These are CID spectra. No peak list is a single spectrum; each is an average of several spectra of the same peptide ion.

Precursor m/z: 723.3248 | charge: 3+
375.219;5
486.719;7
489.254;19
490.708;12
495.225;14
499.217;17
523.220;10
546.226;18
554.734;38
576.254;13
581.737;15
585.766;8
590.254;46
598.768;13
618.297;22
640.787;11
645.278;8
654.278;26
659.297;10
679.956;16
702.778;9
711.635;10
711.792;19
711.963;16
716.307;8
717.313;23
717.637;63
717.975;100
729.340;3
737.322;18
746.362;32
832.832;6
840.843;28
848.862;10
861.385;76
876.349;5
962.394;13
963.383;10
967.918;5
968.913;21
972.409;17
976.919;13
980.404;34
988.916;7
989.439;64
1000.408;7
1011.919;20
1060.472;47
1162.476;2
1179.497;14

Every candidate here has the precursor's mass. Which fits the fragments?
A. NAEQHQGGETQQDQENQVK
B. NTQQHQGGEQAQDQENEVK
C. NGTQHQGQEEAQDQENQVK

B, i.e. NTQQHQGGEQAQDQENEVK. Number of matched b and y ions: 1 for A, 20 for B and 4 for C.

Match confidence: 99%
Peak annotations:
375.219 y3
486.719 y8-17^2
489.254 y4
490.708 b9^2
495.225 y8^2
546.226 b10-17^2
554.734 b10^2
581.737 b11-17^2
585.766 y10-18^2
590.254 b11^2
618.297 y5
645.278 b12-18^2
654.278 b12^2
659.297 y11^2
702.778 b13-18^2
711.792 b13^2
716.307 y13^2
717.313 p-18^3
717.637 p-17^3
717.975 p-17^3 M+1
729.340 y6-17
737.322 b6
746.362 y6
848.862 y15^2
861.385 y7
962.394 b9-18
963.383 b9-17
967.918 y17-18^2
972.409 y8-17
976.919 y17^2
980.404 b9
989.439 y8
1060.472 y9
1162.476 b11-17
1179.497 b11